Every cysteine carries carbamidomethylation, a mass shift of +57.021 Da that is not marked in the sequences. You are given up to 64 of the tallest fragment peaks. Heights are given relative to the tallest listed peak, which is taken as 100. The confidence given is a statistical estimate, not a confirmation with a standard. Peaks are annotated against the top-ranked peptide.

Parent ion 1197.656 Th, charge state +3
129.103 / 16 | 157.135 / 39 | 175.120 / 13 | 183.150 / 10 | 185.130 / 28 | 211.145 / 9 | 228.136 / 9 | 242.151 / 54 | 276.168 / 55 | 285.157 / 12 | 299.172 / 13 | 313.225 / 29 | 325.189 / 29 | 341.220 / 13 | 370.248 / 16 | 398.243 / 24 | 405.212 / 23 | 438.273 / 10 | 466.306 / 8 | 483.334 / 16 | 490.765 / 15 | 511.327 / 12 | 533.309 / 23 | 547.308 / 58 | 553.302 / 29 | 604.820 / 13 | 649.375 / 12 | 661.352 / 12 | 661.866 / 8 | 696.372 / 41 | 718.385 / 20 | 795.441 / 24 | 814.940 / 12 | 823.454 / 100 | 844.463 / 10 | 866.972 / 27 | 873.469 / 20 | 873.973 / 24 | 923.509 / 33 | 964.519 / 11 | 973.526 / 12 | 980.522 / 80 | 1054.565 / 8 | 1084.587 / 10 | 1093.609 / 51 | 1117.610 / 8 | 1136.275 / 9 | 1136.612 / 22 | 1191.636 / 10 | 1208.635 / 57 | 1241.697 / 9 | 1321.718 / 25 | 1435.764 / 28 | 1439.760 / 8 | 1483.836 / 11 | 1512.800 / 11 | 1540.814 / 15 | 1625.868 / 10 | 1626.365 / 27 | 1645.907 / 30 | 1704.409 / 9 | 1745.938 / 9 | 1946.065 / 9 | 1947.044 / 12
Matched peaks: 175.120 is y1 +R | 276.168 is y2 +T | 405.212 is y3 +E | 533.309 is y4 +K | 696.372 is y5 +Y | 795.441 is y6 +V | 923.509 is y7 +Q | 980.522 is y8 +G | 490.765 is y8^2+ | 1093.609 is y9 +I | 547.308 is y9^2+ | 1208.635 is y10 +D | 604.820 is y10^2+ | 1321.718 is y11 +L | 1435.764 is y12 +N | 718.385 is y12^2+ | 1645.907 is y14 +PL | 823.454 is y14^2+ | 866.972 is y15^2+ +S | 1054.565 is y18^2+ +FDL | 1540.814 is y26^2+ | 1625.868 is y28^2+ +GL | 1136.275 is y30^3+ +GV | 185.130 is b2 +AI | 242.151 is b3 +G | 341.220 is b4 +V | 398.243 is b5 +G | 511.327 is b6 +L | 844.463 is b9 +GFE | 1483.836 is b14 | 1745.938 is b16 +FD | 873.469 is b16^2+ | 1946.065 is b18 +LS | 973.526 is b18^2+ | 814.940 is y14-NH3^2+ | 964.519 is b18-H2O^2+ | 157.135 is a2 | 313.225 is a4 | 370.248 is a5 | 483.334 is a6 | 183.150 is int PL-CO | 211.145 is int PL | 228.136 is int LN | 285.157 is int GQV | 299.172 is int IGQ | 325.189 is int PLN | 438.273 is int PLNL | 553.302 is int PLNLD | 873.973 is b16^2+ isotope | 1136.612 is y30^3+ isotope | 1626.365 is y28^2+ isotope
Leading candidate: AIGVGLGFELQRLEFDLSPLNLDIGQVYKETR
Est. probability: 99%
Molecular formula: C163H260N42O49 | Calculated monoisotopic mass: 3589.9144 Da | Bond coverage: 22 of 31 | Protein: L-aminoadipate-semialdehyde dehydrogenase-phosphopantetheinyl transferase (AASDHPPT, Q9NRN7) | Residues: 186-217 | Taxon: Homo sapiens | Observed mass: 3589.946 Da | Stretches of unproven order: A1-I2, G7-E9, L10-E14, F15-D16, P19-L20

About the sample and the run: The sample originates from Homo sapiens. Protease: trypsin. For these spectra the fragmentation method was HCD.